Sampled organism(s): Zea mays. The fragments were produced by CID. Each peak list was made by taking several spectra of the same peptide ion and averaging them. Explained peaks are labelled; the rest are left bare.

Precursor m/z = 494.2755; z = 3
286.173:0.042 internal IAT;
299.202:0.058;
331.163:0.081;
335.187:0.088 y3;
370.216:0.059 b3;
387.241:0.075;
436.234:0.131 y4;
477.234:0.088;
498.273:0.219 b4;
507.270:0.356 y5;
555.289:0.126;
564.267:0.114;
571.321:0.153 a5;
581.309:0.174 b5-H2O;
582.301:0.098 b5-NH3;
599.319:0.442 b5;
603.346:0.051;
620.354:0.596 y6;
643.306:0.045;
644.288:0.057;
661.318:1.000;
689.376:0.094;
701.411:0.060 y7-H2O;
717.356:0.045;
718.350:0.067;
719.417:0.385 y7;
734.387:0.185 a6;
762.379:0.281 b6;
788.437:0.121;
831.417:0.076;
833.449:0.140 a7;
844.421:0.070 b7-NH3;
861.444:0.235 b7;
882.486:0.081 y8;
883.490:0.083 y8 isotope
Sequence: RVNQTYVIATSTK (near certain, 99%)
Modified residues: none; Formula: C64H109N19O21; Calculated monoisotopic mass: 1479.8045 Da; Matched intensity: 65%; Bonds covered: 8 of 12